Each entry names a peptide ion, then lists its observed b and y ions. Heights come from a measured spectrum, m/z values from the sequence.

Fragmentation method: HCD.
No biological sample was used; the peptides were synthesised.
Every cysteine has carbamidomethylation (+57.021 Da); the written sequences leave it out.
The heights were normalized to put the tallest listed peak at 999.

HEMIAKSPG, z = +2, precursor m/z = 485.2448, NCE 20
173.092 ... 999 = y(2);
797.397 ... 556 = b(7);
710.365 ... 494 = b(6);
260.124 ... 453 = y(3);
267.109 ... 418 = b(2);
703.381 ... 366 = y(7);
582.270 ... 192 = b(5);
447.729 ... 174 = b(8)^2+;
832.423 ... 151 = y(8);
511.233 ... 144 = b(4);
398.149 ... 93 = b(3);
459.256 ... 91 = y(5);
572.340 ... 88 = y(6);
399.202 ... 88 = b(7)^2+;
388.219 ... 31 = y(4)

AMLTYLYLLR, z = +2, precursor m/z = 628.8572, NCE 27
941.545 ... 999 = y(7);
840.498 ... 746 = y(6);
1054.630 ... 679 = y(8);
203.085 ... 582 = b(2);
677.434 ... 473 = y(5);
564.350 ... 369 = y(4);
316.169 ... 152 = b(3);
417.217 ... 121 = b(4);
401.287 ... 105 = y(3);
288.203 ... 99 = y(2);
175.119 ... 74 = y(1);
527.818 ... 38 = y(8)^2+;
580.280 ... 36 = b(5);
420.753 ... 36 = y(6)^2+;
693.364 ... 20 = b(6);
856.427 ... 8 = b(7);
471.276 ... 7 = y(7)^2+

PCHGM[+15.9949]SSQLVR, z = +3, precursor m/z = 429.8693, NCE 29
515.330 ... 999 = y(4);
387.271 ... 984 = y(3);
300.107 ... 540 = b(5)^2+;
689.394 ... 500 = y(6);
602.362 ... 449 = y(5);
274.187 ... 434 = y(2);
175.119 ... 328 = y(1);
343.623 ... 282 = b(6)^2+;
595.774 ... 228 = y(10)^2+;
452.171 ... 226 = b(4);
226.589 ... 190 = b(4)^2+;
599.206 ... 153 = b(5);
451.168 ... 143 = b(8)^2+;
387.139 ... 136 = b(7)^2+;
395.150 ... 129 = b(3);
198.078 ... 119 = b(3)^2+;
515.759 ... 86 = y(9)^2+;
686.238 ... 79 = b(6);
773.271 ... 66 = b(7);
893.451 ... 58 = y(8);
901.329 ... 57 = b(8);
258.091 ... 54 = b(2);
301.685 ... 53 = y(5)^2+;
258.169 ... 43 = y(4)^2+;
194.139 ... 38 = y(3)^2+